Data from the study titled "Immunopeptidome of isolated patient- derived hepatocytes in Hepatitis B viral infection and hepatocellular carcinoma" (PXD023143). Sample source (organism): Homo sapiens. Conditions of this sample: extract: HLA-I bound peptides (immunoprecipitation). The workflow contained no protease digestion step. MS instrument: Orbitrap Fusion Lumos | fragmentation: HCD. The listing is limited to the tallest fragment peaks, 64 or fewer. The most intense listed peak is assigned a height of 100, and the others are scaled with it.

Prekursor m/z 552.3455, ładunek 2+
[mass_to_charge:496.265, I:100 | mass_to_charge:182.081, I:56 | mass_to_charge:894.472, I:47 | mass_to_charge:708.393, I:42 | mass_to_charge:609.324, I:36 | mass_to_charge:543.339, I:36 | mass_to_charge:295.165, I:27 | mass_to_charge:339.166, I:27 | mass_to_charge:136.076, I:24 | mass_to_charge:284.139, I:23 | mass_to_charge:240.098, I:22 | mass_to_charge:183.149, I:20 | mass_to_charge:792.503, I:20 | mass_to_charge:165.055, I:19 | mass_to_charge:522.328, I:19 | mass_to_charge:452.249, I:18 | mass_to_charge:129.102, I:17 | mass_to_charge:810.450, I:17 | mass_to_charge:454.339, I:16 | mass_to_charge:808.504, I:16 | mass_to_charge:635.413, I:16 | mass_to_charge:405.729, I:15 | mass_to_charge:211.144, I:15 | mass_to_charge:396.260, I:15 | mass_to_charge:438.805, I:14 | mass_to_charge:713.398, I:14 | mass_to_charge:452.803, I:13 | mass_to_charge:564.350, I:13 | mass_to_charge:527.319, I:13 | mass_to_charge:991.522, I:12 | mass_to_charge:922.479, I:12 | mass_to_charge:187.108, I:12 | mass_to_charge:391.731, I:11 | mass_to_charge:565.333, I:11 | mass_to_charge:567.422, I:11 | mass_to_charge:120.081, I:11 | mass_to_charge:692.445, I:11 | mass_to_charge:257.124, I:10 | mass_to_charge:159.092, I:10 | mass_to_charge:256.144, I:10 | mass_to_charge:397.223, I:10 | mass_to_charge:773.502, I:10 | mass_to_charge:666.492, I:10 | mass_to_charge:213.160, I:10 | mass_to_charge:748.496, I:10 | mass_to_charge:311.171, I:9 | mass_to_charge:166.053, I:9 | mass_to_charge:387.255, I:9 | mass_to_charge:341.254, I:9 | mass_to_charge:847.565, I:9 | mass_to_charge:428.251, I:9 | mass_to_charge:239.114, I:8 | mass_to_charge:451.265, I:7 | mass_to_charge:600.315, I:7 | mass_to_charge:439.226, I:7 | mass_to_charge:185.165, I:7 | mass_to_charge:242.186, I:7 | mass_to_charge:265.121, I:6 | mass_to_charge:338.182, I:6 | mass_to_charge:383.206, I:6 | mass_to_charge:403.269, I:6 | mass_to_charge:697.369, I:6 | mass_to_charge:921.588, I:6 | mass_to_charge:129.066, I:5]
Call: QQVLLKVLY
Probability correct: 99%
Mods: none | Formula: C53H90N12O13 | Monoisotopic mass: 1102.6750 Da | Precursor error: +1.3 ppm | Intensity explained: 39% | Backbone bonds with an ion: 6 of 8 | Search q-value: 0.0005 | Protein match: Importin-7 (IPO7, O95373) | Location: 301-309 | Organism: Homo sapiens | Order not fixed by the main ion series: K6-V7
Explained peaks: {"Imm-Y": 136.076, "y1": 182.081, "b2-H2O": 239.114, "b2-NH3": 240.098, "b2": 257.124, "y2": 295.165, "b3-H2O": 338.182, "b3-NH3": 339.166, "LKV internal": 341.254, "b7-H2O++": 396.260, "b4-H2O": 451.265, "b4-NH3": 452.249, "b8-H2O++": 452.803, "VLLK internal": 454.339, "y4": 522.328, "p-H2O++": 543.339, "b5-H2O": 564.350, "b5-NH3": 565.333, "y5": 635.413, "b6-H2O": 692.445, "y6": 748.496, "b7-NH3": 792.503, "y7": 847.565}
Probable second peptide in the scan: LPWVGKELY, charge 2, m/z 552.81; its peaks: b2 211.144, b3 397.223, y5 609.324, y6 708.393, b7 810.450, y7 894.472, y8 991.522